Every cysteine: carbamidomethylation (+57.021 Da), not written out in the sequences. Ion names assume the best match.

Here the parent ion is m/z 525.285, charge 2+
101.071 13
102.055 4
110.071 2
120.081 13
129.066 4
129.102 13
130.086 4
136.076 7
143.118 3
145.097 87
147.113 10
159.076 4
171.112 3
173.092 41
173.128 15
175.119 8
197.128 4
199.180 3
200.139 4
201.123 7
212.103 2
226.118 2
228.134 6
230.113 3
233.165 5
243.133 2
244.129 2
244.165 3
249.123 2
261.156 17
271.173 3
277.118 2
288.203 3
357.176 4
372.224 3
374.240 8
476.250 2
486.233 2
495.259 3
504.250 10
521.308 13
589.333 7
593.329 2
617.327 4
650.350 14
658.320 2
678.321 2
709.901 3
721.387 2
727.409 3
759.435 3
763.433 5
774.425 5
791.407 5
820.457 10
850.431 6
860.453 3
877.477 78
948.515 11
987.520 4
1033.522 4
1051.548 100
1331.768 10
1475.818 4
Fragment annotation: {"y1": 147.113, "y2": 261.156, "y3": 374.240, "y4": 521.308, "y5": 650.350, "y6": 763.433, "y7": 820.457, "y8": 877.477, "y9": 948.515, "b2": 173.092, "b3": 230.113, "y1-H2O": 129.102, "y1-NH3": 130.086, "y2-NH3": 244.129, "y8-NH3": 860.453, "b3-H2O": 212.103, "b7-H2O": 658.320, "a2": 145.097, "int. AG-CO": 101.071, "int. AG": 129.066, "int. GL-CO": 143.118, "int. GL": 171.112, "int. LN-CO": 200.139, "int. LN": 228.134, "int. LE": 243.133, "int. EF-CO": 249.123, "int. EF": 277.118, "int. GGLE": 357.176, "Imm-E": 102.055, "Imm-F": 120.081}
Peptide candidates:
#1 TAGGLEFLNK	very strong, 99%
Elemental formula: C47H76N12O15
Calculated monoisotopic mass: 1048.5553 Da
Matched intensity: 61%
Neutral mass: 1048.555 Da
Order taken from the database: none

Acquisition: The biological material was derived from Nicotiana benthamiana. Sample details: material: leaf nuclear fractions and isolated Cajal bodies; extract: fluorescence-activated sorted nuclei and particles, crosslink reversed; method: label-free, Orbitrap Exploris 480, top20 HCD; pooled peak list. Digestion was done with trypsin. Multiply charged fragments may be listed at their singly charged m/z, since the data were charge-deconvoluted.